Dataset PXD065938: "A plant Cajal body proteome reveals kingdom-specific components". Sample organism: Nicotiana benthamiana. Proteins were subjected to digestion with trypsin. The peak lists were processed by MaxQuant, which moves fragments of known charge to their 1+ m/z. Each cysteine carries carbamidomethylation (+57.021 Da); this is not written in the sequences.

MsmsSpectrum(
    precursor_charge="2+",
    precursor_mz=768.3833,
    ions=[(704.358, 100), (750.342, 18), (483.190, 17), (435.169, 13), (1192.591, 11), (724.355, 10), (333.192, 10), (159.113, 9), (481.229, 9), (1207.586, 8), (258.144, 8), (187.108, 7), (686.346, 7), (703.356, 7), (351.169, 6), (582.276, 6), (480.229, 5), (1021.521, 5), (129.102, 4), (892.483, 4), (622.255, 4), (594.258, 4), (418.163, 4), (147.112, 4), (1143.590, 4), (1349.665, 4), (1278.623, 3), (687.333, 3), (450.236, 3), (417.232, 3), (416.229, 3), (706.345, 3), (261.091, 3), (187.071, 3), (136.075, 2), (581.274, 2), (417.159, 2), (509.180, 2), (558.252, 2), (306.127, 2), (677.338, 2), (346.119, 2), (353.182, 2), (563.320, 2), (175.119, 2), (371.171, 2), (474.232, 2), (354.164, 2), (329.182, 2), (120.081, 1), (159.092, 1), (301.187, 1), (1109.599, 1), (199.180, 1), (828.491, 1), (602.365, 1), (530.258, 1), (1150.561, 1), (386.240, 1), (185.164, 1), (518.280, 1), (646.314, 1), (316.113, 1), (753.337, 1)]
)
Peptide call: SVAAGEESELLVGM(ox)K (99%)
Calculated monoisotopic mass: 1534.7549 Da
Error: -1.8 ppm
Bonds covered: 10 of 14
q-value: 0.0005
Precursor neutral mass: 1534.752 Da
Peak labels:
129.102  y1-H2O
147.112  y1
159.113  a2
187.108  b2
258.144  b3
301.187  a4
329.182  b4
351.169  y3
386.240  y4-CH4SO
450.236  y4
563.320  y5
892.483  y8
1021.521  y9
1143.590  y11-CH4SO
1150.561  y10
1207.586  y11
1278.623  y12
1349.665  y13